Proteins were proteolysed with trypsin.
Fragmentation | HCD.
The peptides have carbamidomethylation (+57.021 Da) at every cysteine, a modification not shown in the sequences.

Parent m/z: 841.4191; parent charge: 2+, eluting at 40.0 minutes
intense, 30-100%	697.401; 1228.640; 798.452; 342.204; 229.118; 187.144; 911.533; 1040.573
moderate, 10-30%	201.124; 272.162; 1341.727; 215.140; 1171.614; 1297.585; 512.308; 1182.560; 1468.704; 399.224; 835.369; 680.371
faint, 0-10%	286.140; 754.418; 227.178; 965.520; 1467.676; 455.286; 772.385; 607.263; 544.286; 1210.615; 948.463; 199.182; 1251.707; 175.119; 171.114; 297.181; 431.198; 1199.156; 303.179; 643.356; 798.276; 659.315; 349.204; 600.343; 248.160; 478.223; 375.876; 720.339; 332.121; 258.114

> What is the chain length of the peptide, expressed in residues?
Peptide length = 15 residues.

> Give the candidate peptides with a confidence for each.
{"TLGIDSFLDIEDDTK": "99%"}

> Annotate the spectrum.
187.144: a2
272.162: b3
215.140: b2
1297.585: y11
1182.560: y10
835.369: y7
1467.676: y13
607.263: y5
948.463: y8
248.160: y2
478.223: y4
720.339: y6

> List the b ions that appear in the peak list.
b2 and b3.

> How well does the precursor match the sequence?
Calc. m/z 841.4120, error +8.5 ppm.

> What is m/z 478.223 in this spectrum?
The ion at m/z 478.223 is y4, corresponding to the last 4 residues (DDTK), charge 1+.

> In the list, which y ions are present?
y2, y4, y5, y6, y7, y8, y10, y11 and y13.